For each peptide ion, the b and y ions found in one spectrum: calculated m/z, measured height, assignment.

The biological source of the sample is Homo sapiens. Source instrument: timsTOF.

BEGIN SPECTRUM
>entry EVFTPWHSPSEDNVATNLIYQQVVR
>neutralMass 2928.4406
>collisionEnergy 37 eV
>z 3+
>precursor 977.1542
- [274.187, 59%] y2
- [376.187, 39%] b3
- [477.234, 25%] b4
- [501.314, 55%] y4
- [629.373, 37%] y5
- [702.404, 69%] y12(2+)
- [763.831, 65%] b13(2+)
- [792.436, 40%] y6
- [813.365, 77%] b14(2+)
- [897.425, 19%] b7
- [899.408, 68%] b16(2+)
- [905.520, 38%] y7
- [973.503, 38%] y17(2+)
- [984.457, 71%] b8
- [1012.971, 45%] b18(2+)
- [1018.604, 44%] y8
- [1069.513, 43%] b19(2+)
- [1081.510, 69%] b9
- [1085.548, 50%] y19(2+)
- [1132.647, 100%] y9
- [1151.045, 33%] b20(2+)
- [1215.074, 66%] b21(2+)
- [1227.114, 54%] y21(2+)
- [1233.695, 59%] y10
- [1297.585, 50%] b11
- [1328.638, 39%] b23(2+)
- [1378.172, 45%] b24(2+)
END SPECTRUM

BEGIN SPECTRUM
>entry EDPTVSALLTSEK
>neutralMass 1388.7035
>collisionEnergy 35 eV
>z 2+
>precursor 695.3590
- [245.077, 10%] b2
- [276.155, 6%] y2
- [342.130, 6%] b3
- [363.187, 16%] y3
- [443.177, 11%] b4
- [464.235, 9%] y4
- [542.246, 8%] b5
- [577.319, 10%] y5
- [629.278, 7%] b6
- [690.403, 24%] y6
- [700.315, 6%] b7
- [761.440, 7%] y7
- [813.399, 5%] b8
- [848.472, 100%] y8
- [926.483, 6%] b9
- [947.541, 29%] y9
- [1048.589, 22%] y10
- [1145.641, 4%] y11
- [1260.668, 3%] y12
END SPECTRUM

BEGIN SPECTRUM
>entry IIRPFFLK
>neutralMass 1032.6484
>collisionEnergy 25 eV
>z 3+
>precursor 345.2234
- [260.197, 86%] y2
- [404.247, 83%] y6(2+)
- [407.265, 98%] y3
- [460.789, 100%] y7(2+)
- [651.386, 56%] y5
- [774.466, 61%] b6
- [807.488, 37%] y6
END SPECTRUM

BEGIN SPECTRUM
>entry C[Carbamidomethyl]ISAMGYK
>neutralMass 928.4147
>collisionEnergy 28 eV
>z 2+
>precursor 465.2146
- [310.176, 32%] y2
- [367.198, 45%] y3
- [432.191, 26%] b4
- [498.238, 37%] y4
- [569.275, 29%] y5
- [656.307, 100%] y6
- [769.391, 33%] y7
END SPECTRUM